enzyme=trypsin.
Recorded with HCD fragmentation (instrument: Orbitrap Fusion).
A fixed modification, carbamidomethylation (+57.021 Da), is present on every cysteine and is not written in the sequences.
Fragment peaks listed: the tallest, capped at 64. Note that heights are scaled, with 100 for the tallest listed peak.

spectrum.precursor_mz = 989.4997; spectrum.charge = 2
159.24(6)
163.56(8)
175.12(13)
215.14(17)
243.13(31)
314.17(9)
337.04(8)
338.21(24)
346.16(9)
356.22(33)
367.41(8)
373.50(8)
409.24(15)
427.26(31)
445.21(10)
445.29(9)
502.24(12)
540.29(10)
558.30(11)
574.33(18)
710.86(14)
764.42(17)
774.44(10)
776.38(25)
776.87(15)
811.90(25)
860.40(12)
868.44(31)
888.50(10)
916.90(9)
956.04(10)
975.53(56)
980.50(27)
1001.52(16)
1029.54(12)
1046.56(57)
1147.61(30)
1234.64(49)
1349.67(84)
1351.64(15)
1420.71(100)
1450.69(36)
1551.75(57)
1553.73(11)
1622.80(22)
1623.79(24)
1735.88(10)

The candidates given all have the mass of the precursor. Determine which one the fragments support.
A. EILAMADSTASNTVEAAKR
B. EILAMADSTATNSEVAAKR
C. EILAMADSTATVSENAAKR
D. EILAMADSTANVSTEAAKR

(A)
b and y ions matched in the spectrum: 22 for A, 19 for B, 19 for C and 20 for D.

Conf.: high, 99%
Marked peaks:
175.12,y1
445.29,y4
574.33,y5
774.44,y7
888.50,y8
975.53,y9
1046.56,y10
1147.61,y11
1234.64,y12
1349.67,y13
1420.71,y14
710.86,y14^2+
1551.75,y15
776.38,y15^2+
1622.80,y16
811.90,y16^2+
1735.88,y17
868.44,y17^2+
243.13,b2
356.22,b3
427.26,b4
558.30,b5
1029.54,y10-NH3
338.21,b3-H2O
409.24,b4-H2O
540.29,b5-H2O
215.14,a2
980.50,prec-H2O^2+
1623.79,y16 13C